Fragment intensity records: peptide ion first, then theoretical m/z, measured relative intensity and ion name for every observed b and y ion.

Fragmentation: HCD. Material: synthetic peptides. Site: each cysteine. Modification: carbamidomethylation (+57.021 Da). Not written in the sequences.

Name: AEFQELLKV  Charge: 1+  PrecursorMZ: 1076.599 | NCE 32
[
(201.087,18) (b2);
(246.181,26) (y2);
(348.155,14) (b3);
(359.265,16) (y3);
(472.349,19) (y4);
(476.214,34) (b4);
(601.392,12) (y5);
(605.257,100) (b5);
(718.341,68) (b6);
(831.425,20) (b7);
(876.519,11) (y7)
]

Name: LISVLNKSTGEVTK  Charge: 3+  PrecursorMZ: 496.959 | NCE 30
[
(147.113,15) (y1);
(227.175,39) (b2);
(248.160,23) (y2);
(314.207,7) (b3);
(317.674,1) (y6^2);
(347.229,13) (y3);
(413.276,6) (b4);
(425.237,3) (y8^2);
(476.271,4) (y4);
(482.259,27) (y9^2);
(526.360,2) (b5);
(533.293,28) (y5);
(538.801,86) (y10^2);
(588.335,8) (y11^2);
(631.851,34) (y12^2);
(634.341,31) (y6);
(688.393,11) (y13^2);
(721.373,100) (y7);
(849.468,2) (y8);
(963.511,37) (y9);
(1076.595,23) (y10)
]

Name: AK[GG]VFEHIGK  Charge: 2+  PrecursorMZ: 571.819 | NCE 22
[
(147.113,12) (y1);
(204.134,27) (y2);
(314.182,33) (b2);
(317.218,7) (y3);
(413.251,19) (b3);
(454.277,12) (y4);
(498.767,6) (b8^2);
(536.301,19) (y8^2);
(560.319,7) (b4);
(583.320,12) (y5);
(689.362,7) (b5);
(730.388,46) (y6);
(826.421,10) (b6);
(829.457,100) (y7);
(939.505,32) (b7);
(996.526,9) (b8)
]

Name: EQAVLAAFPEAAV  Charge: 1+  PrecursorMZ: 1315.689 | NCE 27
[
(189.123,1) (y2);
(258.108,6) (b2);
(260.160,2) (y3);
(329.146,16) (b3);
(428.214,17) (b4);
(486.256,100) (y5);
(541.298,15) (b5);
(612.335,37) (b6);
(633.324,69) (y6);
(683.372,78) (b7);
(704.361,5) (y7);
(775.398,4) (y8);
(830.441,57) (b8);
(888.483,4) (y9);
(927.493,2) (b9);
(987.551,1) (y10);
(1056.536,3) (b10);
(1127.573,5) (b11);
(1198.610,5) (b12)
]

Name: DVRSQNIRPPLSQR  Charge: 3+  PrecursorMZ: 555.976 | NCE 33
[
(175.119,39) (y1);
(215.103,6) (b2);
(349.203,28) (y6^2);
(371.204,6) (b3);
(458.236,17) (b4);
(485.265,61) (b8^2);
(540.817,11) (y9^2);
(586.294,11) (b5);
(600.346,17) (y5);
(604.847,11) (y10^2);
(638.860,22) (b11^2);
(648.363,61) (y11^2);
(682.376,22) (b12^2);
(697.399,100) (y6);
(700.337,22) (b6);
(746.405,22) (b13^2);
(813.421,6) (b7)
]

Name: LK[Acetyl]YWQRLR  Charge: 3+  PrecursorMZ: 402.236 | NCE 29
[
(175.119,8) (y1);
(284.197,5) (b2);
(286.685,2) (y4^2);
(288.203,2) (y2);
(379.725,11) (y5^2);
(461.256,100) (y6^2);
(546.309,95) (y7^2);
(572.363,1) (y4);
(758.442,2) (y5);
(917.499,1) (b6)
]

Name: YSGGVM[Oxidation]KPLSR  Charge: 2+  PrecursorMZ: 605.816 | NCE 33
[
(175.119,12) (y1);
(251.103,19) (b2);
(262.151,9) (y2);
(365.146,16) (b4);
(374.213,14) (y6^2);
(375.235,2) (y3);
(423.747,5) (y7^2);
(452.258,18) (y8^2);
(464.214,11) (b5);
(472.288,100) (y4);
(480.768,62) (y9^2);
(524.284,82) (y10^2);
(600.383,44) (y5);
(611.249,2) (b6);
(739.344,1) (b7);
(747.418,40) (y6);
(846.487,8) (y7);
(903.508,8) (y8);
(960.530,35) (y9);
(1047.562,17) (y10)
]

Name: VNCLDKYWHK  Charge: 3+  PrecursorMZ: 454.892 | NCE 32
[
(147.113,44) (y1);
(214.119,19) (b2);
(284.172,65) (y2);
(317.161,5) (y4^2);
(374.149,7) (b3);
(381.208,7) (y5^2);
(438.722,10) (y6^2);
(470.251,36) (y3);
(495.264,12) (y7^2);
(575.279,73) (y8^2);
(632.301,100) (y9^2);
(633.314,64) (y4);
(761.409,30) (y5);
(876.436,48) (y6);
(989.520,33) (y7);
(1149.551,2) (y8)
]

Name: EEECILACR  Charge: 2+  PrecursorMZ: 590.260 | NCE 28
[
(175.119,6) (y1);
(259.092,12) (b2);
(335.150,24) (y2);
(388.135,5) (b3);
(396.696,6) (y6^2);
(406.187,73) (y3);
(461.218,4) (y7^2);
(519.271,100) (y4);
(548.166,4) (b4);
(632.355,38) (y5);
(661.250,2) (b5);
(774.334,1) (b6);
(792.385,33) (y6);
(921.428,26) (y7)
]

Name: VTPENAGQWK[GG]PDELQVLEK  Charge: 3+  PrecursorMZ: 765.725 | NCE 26
[
(147.113,3) (y1);
(201.123,34) (b2);
(276.155,4) (y2);
(389.239,6) (y3);
(427.219,1) (b4);
(488.308,4) (y4);
(535.790,38) (y9^2);
(612.299,2) (b6);
(616.366,5) (y5);
(656.859,14) (y10^2);
(729.451,4) (y6);
(749.899,6) (y11^2);
(797.379,2) (b8);
(813.928,1) (y12^2);
(840.405,1) (b14^2);
(842.439,6) (y13^2);
(858.493,5) (y7);
(877.957,4) (y14^2);
(904.434,2) (b15^2);
(934.979,11) (y15^2);
(973.520,5) (y8);
(983.458,2) (b9);
(999.500,4) (y16^2);
(1048.026,97) (y17^2);
(1070.573,100) (y9);
(1098.550,4) (y18^2);
(1225.596,1) (b10);
(1312.711,5) (y10);
(1498.790,3) (y11)
]

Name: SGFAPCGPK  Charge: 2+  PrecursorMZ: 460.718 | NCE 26
[
(145.061,8) (b2);
(244.166,1) (y2);
(279.639,9) (y5^2);
(292.129,37) (b3);
(301.187,5) (y3);
(315.157,3) (y6^2);
(363.166,8) (b4);
(388.692,7) (y7^2);
(461.218,6) (y4);
(558.270,100) (y5);
(629.308,62) (y6);
(776.376,16) (y7);
(833.397,6) (y8)
]